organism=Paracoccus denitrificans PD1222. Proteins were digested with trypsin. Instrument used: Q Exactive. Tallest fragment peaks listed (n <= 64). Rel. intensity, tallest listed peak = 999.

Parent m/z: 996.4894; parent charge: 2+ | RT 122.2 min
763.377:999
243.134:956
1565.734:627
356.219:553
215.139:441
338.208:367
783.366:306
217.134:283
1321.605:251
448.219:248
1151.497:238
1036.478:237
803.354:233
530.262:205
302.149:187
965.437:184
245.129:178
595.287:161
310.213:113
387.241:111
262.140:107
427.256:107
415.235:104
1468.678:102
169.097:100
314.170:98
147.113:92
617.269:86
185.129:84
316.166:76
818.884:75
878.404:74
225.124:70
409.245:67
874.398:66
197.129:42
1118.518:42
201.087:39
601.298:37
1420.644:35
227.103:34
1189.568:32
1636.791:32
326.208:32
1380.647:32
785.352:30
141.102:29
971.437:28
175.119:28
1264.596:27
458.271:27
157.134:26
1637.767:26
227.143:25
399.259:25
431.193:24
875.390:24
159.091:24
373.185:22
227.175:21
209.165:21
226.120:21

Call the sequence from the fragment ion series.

With a charge of 2+, the precursor at m/z 996.4894 amounts to 1990.964 Da as a neutral molecule.

y ladder (C-terminus first), start = water + proton (19.018):
y1 147.113: +128.095 = K
y2 262.140: +115.027 = D
y3 448.219: +186.079 = W
y4 595.287: +147.068 = F
y6 763.377: +168.090 = a mass that would fit A + P
y7 878.404: +115.027 = D
y8 965.437: +87.033 = S
y9 1036.478: +71.041 = A
y10 1151.497: +115.019 = D
y11 1264.596: +113.099 = L/I
y12 1321.605: +57.009 = G
y13 1468.678: +147.073 = F
y14 1565.734: +97.056 = P
From the final y ion to the whole peptide (MH+): 426.24 = residues not identified by this step

From a start of one proton (1.007), the b ions read from the N-terminal end:
b2 243.134: +242.127 = a mass that would fit E + L/I, or K + N
b3 356.219: +113.085 = L/I
b4 427.256: +71.037 = A

What the steps support is {242.127}LAPFGLDASD{168.090}FWDK; they leave the rest open. Each L may be isoleucine.

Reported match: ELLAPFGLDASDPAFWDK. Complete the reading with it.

242.127 = EL (calculated 242.127)
168.090 = PA (calculated 168.090)
Its calculated mass is 1990.968 Da, and the precursor gives 1990.964.

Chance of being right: 0.99
Annotated peaks:
147.11,y_1
262.14,y_2
448.22,y_3
595.29,y_4
763.38,y_6
878.40,y_7
965.44,y_8
1036.48,y_9
1151.50,y_10
1264.60,y_11
1321.61,y_12
1468.68,y_13
1565.73,y_14
783.37,y_14(2+)
818.88,y_15(2+)
243.13,b_2
356.22,b_3
427.26,b_4
431.19,y_3-NH3
225.12,b_2-H2O
338.21,b_3-H2O
409.25,b_4-H2O
215.14,a_2
399.26,a_4
141.10,int(AP-CO)
157.13,int(LA-CO)
169.10,int(AP)
185.13,int(LA)
217.13,int(PF-CO)
227.18,int(LL)
245.13,int(PF)
302.15,int(PFG)
316.17,int(APF)
373.19,int(APFG)
415.24,int(PFGL)
530.26,int(PFGLD)
601.30,int(PFGLDA)
617.27,int(PAFWD)
159.09,imm. W